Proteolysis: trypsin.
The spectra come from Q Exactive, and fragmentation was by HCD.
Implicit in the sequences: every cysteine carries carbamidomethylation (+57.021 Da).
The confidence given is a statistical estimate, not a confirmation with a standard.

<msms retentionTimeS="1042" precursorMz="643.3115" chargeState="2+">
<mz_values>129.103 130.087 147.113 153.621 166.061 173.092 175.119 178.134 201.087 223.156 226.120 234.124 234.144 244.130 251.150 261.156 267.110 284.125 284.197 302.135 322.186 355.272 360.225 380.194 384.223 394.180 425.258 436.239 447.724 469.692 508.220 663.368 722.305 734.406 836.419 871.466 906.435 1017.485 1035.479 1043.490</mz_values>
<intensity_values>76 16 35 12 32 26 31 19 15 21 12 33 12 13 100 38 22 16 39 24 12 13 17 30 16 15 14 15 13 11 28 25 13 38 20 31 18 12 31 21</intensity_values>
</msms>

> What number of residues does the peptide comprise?
Peptide length = 11 residues.

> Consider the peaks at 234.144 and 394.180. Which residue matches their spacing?
Peak-to-peak difference 160.036; matches cysteine (C) with carbamidomethylation, residue mass 160.031.

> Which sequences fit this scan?
- LHEALVDNCSK	0.99

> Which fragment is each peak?
129.103 y1-H2O, 130.087 y1-NH3, 147.113 y1, 223.156 a2, 234.144 y2, 251.150 b2, 284.197 internal-ALV, 380.194 b3, 394.180 y3, 508.220 y4, 906.435 y8, 1035.479 y9

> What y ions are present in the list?
y1, y2, y3, y4, y8 and y9.